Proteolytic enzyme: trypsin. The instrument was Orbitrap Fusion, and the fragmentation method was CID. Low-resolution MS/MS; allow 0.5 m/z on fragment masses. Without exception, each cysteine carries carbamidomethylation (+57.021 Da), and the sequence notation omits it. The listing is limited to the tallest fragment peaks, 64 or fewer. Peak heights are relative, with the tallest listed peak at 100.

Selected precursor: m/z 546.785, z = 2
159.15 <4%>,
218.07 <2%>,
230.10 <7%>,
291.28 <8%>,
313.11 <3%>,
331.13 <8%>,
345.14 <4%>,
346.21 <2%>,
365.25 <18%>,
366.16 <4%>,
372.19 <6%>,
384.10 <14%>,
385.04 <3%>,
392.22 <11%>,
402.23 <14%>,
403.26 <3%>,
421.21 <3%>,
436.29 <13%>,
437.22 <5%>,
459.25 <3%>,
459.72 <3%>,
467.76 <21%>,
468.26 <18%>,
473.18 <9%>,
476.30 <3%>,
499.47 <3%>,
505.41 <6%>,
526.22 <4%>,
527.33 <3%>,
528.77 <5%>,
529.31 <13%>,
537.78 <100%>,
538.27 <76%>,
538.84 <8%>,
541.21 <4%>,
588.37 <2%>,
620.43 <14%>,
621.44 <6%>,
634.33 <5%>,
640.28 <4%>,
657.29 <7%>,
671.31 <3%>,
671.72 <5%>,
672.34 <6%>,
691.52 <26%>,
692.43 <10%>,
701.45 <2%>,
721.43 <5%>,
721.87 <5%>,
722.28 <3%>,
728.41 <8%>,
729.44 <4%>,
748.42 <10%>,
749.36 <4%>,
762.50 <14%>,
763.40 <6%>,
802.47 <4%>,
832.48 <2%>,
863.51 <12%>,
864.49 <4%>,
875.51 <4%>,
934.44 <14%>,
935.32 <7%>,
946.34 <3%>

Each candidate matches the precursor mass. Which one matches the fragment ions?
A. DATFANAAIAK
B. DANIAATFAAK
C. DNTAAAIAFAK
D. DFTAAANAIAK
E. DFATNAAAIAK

The answer is C. b and y ions matched to peaks: 10 for A, 6 for B, 16 for C, 9 for D and 9 for E.

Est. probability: 0.99
Interpreted peaks: [(230.10, "b2+"), (313.11, "b3-H2O+"), (331.13, "b3+"), (365.25, "y3+"), (366.16, "y3+ 13C"), (384.10, "b4-H2O+"), (385.04, "b4-H2O+ 13C"), (402.23, "b4+"), (403.26, "b4+ 13C"), (436.29, "y4+"), (437.22, "y4+ 13C"), (473.18, "b5+"), (526.22, "b6-H2O+"), (537.78, "precursor-H2O++"), (620.43, "y6+"), (621.44, "y6+ 13C"), (640.28, "b7-NH3+"), (657.29, "b7+"), (691.52, "y7+"), (692.43, "y7+ 13C"), (728.41, "b8+"), (729.44, "b8+ 13C"), (762.50, "y8+"), (763.40, "y8+ 13C"), (863.51, "y9+"), (864.49, "y9+ 13C"), (875.51, "b9+")]